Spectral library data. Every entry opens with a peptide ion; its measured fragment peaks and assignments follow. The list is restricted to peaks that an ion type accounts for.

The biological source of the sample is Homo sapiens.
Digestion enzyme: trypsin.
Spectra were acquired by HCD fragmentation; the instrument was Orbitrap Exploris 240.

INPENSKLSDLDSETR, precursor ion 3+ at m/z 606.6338
175.119, int 33 (y1)
200.139, int 23 (a2)
211.108, int 41 (b2-NH3)
228.134, int 62 (b2)
276.166, int 59 (y2)
341.143, int 27 (int. NPE)
428.175, int 15 (int. PENS)
492.241, int 87 (y4)
530.925, int 56 (y14^3)
617.301, int 24 (y11-NH3^2)
617.804, int 25 (y11-NH3^2 M+1)
682.837, int 37 (y12^2)
720.351, int 50 (y6)
747.357, int 20 (y13^2)
787.372, int 16 (y14-NH3^2)
795.884, int 85 (y14^2)
835.375, int 30 (y7)
922.410, int 100 (y8)
1035.493, int 83 (y9)
1250.615, int 18 (y11)
Est. probability: 99%

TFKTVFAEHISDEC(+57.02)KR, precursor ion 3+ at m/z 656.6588
102.055, int 27 (Imm-E)
110.071, int 100 (Imm-H)
120.081, int 64 (Imm-F)
129.112, int 16 (Imm-R)
173.128, int 15 (int. TV-CO)
175.119, int 39 (y1)
201.123, int 18 (int. TV)
221.128, int 97 (a2)
249.124, int 16 (b2)
276.169, int 15 (int. FK)
522.745, int 16 (y8^2)
573.956, int 19 (y14^3)
592.288, int 22 (y4)
696.320, int 41 (y11^2)
745.853, int 27 (y12^2)
794.345, int 96 (y6)
796.371, int 61 (y13^2)
860.427, int 21 (y14^2)
860.922, int 40 (y14^2 M+1)
907.423, int 39 (y7)
1044.480, int 30 (y8)
1244.564, int 14 (y10)
Est. probability: 99%

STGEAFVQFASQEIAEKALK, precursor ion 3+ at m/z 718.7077
101.071, int 26 (Imm-Q)
102.055, int 12 (Imm-E)
120.081, int 78 (Imm-F)
129.102, int 50 (y1-H2O)
130.086, int 16 (y1-NH3)
141.066, int 9 (int. TG-H2O)
147.113, int 26 (y1)
159.076, int 24 (int. TG)
161.092, int 100 (a2)
171.076, int 35 (b2-H2O)
187.071, int 52 (int. GE)
189.087, int 89 (b2)
191.118, int 22 (int. AF-CO)
201.086, int 20 (int. EA)
216.097, int 14 (int. SQ)
219.113, int 33 (int. AF)
219.148, int 21 (int. FV-CO)
228.098, int 51 (b3-H2O)
228.133, int 36 (int. VQ)
247.145, int 13 (int. FV)
248.140, int 14 (int. QF-CO)
258.108, int 59 (int. QE)
260.196, int 19 (y2)
276.135, int 11 (int. QF)
288.119, int 9 (int. TGE)
318.181, int 11 (int. AFV)
331.233, int 23 (y3)
357.139, int 15 (b4-H2O)
375.151, int 15 (b4)
375.202, int 29 (int. FVQ)
405.175, int 24 (int. GEAF)
428.177, int 10 (b5-H2O)
446.238, int 10 (int. AFVQ)
459.328, int 24 (y4)
558.815, int 11 (y10^2)
588.369, int 13 (y5)
659.409, int 37 (y6)
667.870, int 23 (y12^2)
722.890, int 22 (y13-H2O^2)
723.391, int 38 (y13-NH3^2)
731.897, int 25 (y13^2)
732.402, int 25 (y13^2 M+1)
772.497, int 27 (y7)
781.434, int 31 (y14^2)
854.967, int 24 (y15^2)
855.468, int 29 (y15^2 M+1)
890.491, int 21 (y16^2)
901.537, int 30 (y8)
983.514, int 23 (y18^2)
1029.595, int 14 (y9)
1116.624, int 48 (y10)
1187.667, int 47 (y11)
1334.729, int 45 (y12)
1462.787, int 16 (y13)
Est. probability: 99%